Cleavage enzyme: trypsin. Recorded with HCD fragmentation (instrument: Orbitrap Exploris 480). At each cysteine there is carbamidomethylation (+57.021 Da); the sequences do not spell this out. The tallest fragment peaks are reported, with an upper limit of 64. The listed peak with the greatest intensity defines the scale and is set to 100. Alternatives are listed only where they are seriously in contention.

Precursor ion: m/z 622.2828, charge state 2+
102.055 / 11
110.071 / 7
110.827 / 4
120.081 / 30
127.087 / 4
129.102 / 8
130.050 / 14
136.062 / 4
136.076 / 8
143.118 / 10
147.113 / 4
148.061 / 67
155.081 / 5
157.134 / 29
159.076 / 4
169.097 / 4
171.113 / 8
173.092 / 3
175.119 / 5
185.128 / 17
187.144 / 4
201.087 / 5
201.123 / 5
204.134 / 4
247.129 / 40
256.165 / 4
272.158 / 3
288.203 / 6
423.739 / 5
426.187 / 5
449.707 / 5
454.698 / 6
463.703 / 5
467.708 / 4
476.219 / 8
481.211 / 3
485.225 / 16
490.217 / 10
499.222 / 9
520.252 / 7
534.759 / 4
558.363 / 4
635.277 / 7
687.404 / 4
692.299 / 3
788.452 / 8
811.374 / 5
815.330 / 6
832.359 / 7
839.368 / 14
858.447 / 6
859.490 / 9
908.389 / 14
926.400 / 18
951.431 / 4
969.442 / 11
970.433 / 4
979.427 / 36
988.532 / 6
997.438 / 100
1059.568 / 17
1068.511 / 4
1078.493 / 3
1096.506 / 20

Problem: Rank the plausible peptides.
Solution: GPLDHDGFSAVE
ID confidence: near certain, 99%

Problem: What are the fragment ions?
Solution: 148.061 is y1, 247.129 is y2, 155.081 is b2, 520.252 is b5, 635.277 is b6, 692.299 is b7, 839.368 is b8, 926.400 is b9, 463.703 is b9(2+), 997.438 is b10, 499.222 is b10(2+), 1096.506 is b11, 130.050 is y1-18, 908.389 is b9-18, 454.698 is b9-18(2+), 979.427 is b10-18, 490.217 is b10-18(2+), 1078.493 is b11-18, 127.087 is a2, 811.374 is a8, 969.442 is a10, 1068.511 is a11, 143.118 is int AV-28, 159.076 is int SA, 171.113 is int AV, 102.055 is immonium E, 110.071 is immonium H, 120.081 is immonium F

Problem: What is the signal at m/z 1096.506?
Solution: mz=1096.506; ion=b11; description=the first 11 residues (GPLDHDGFSAV), charge 1+

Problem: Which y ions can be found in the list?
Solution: y1 and y2.